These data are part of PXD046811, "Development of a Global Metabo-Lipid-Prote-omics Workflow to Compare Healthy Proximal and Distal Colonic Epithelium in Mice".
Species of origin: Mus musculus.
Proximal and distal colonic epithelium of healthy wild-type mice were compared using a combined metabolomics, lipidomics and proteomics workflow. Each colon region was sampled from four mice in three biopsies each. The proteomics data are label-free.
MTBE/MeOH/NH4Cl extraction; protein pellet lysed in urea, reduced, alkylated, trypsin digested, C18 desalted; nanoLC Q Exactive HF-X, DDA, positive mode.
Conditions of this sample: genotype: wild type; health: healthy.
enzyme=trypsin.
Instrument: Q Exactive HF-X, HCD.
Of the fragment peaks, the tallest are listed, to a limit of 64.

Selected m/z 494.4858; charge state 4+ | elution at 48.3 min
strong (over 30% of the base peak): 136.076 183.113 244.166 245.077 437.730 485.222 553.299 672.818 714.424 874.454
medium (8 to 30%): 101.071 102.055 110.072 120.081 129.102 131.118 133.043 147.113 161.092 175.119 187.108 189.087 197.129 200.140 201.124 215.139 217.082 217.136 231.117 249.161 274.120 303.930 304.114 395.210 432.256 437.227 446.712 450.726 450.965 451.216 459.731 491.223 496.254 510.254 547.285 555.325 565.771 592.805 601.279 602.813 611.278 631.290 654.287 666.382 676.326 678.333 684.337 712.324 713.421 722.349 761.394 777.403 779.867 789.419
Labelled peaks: a(1) = 102.055, imm(H) = 110.072, imm(F) = 120.081, imm(C(cam)) = 133.043, y(1) = 175.119, a(2) = 201.124, y(5) = 555.325, y(10)++ = 592.805, b(6) = 631.290, y(11)++ = 672.818, y(12)++ = 722.349, y(13)++ = 779.867
First choice: EVSTDVC[Carbamidomethyl]GFC[Carbamidomethyl]HKPVSPR (confidence 0.90)
Chemical formula: C83H131N25O27S2
Error: +2.7 ppm
Protein: Filamin-binding LIM protein 1 (Fblim1, Q71FD7)
Species: Mus musculus
Observed mass: 1973.914 Da